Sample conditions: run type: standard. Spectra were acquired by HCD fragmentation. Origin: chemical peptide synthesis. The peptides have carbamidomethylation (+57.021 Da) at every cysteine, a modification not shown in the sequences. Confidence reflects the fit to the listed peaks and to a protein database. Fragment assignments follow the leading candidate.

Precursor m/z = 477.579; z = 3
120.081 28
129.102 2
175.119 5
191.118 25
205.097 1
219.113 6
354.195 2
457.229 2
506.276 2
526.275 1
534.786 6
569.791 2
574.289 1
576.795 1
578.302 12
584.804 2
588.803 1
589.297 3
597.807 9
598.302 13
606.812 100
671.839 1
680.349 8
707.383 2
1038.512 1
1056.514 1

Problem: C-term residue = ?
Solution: Residue: arginine (R).

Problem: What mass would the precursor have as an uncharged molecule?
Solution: 1429.715 Da [(m/z − 1.00728) × 3].

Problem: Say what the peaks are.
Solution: {"175.119": "y1", "506.276": "y8^2", "534.786": "y9^2", "578.302": "y10^2", "606.812": "y11^2", "680.349": "y12^2", "219.113": "b2", "526.275": "y9-NH3^2", "569.791": "y10-NH3^2", "597.807": "y11-H2O^2", "598.302": "y11-NH3^2", "671.839": "y12-NH3^2", "191.118": "a2", "205.097": "internal FG", "120.081": "F immonium"}

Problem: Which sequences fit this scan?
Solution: AFGSGSNLTQHRR 0.99

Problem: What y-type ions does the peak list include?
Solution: y1, y8, y9, y10, y11 and y12.

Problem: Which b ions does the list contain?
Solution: b2.